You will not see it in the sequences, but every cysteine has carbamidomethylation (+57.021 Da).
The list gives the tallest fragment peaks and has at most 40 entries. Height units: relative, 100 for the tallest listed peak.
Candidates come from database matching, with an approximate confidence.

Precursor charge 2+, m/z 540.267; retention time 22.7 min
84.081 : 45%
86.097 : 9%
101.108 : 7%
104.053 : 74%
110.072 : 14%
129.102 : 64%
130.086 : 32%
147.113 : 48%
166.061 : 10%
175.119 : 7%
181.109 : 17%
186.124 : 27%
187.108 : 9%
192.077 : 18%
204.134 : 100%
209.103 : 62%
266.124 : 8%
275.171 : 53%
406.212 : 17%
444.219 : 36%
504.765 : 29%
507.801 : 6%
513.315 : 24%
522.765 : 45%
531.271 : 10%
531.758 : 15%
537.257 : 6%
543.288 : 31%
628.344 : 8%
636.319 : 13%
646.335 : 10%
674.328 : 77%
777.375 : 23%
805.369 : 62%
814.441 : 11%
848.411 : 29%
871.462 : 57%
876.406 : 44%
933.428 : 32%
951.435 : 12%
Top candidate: RATDVMMAGK (99%)
Formula: C43H78N14O14S2
Calculated monoisotopic mass: 1078.5263 Da
Bond coverage: 6 of 9
Residues whose order the peaks leave open: R1-D4
Peak identities:
mz,ion
84.081,immonium K-NH3
101.108,immonium K
104.053,immonium M
129.102,y1-H2O+
130.086,y1-NH3+
147.113,y1+
186.124,y2-H2O+
187.108,y2-NH3+
204.134,y2+
275.171,y3+
406.212,y4+
444.219,b4+
531.758,precursor-NH3++
537.257,y5+
543.288,b5+
636.319,y6+
646.335,a6+
674.328,b6+
777.375,a7+
805.369,b7+
848.411,a8+
876.406,b8+
933.428,b9+

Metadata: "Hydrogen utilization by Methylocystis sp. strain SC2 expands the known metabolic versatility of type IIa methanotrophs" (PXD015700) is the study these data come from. The sample was sourced from Methylocystis hydrogenophila. Sample conditions: strain: SC2; material: cells. Proteolysis was carried out with trypsin. For these measurements the instrument was Q Exactive.